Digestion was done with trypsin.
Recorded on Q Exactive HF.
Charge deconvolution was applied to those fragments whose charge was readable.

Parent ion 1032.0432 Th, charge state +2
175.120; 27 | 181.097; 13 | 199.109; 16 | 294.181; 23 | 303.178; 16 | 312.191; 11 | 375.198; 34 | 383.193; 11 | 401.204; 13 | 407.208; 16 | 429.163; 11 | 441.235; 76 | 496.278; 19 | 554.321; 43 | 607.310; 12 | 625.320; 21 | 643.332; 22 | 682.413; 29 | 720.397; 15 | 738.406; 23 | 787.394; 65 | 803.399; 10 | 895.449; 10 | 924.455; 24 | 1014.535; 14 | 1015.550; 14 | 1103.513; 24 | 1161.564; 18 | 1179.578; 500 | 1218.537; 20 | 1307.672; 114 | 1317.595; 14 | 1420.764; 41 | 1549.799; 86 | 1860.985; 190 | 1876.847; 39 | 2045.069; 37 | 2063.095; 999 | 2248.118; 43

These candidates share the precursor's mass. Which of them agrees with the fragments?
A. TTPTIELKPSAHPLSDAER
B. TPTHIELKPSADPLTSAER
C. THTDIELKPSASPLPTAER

A = TTPTIELKPSAHPLSDAER. Matching the b and y ions to the spectrum gives 11 for A, 3 for B and 2 for C.

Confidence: very high, 99%
Labelled peaks: 175.120: y1; 181.097: internal TP-H2O; 199.109: internal TP; 294.181: internal PTI-H2O; 312.191: internal PTI; 375.198: y3; 383.193: b4-H2O; 401.204: b4; 441.235: internal PTIE; 496.278: b5-H2O; 554.321: internal PTIEL; 625.320: b6-H2O; 643.332: b6; 682.413: internal PTIELK; 738.406: b7-H2O; 787.394: y7; 924.455: y8; 1161.564: y11-H2O; 1179.578: y11; 1307.672: y12; 1420.764: y13; 1549.799: y14; 1860.985: y17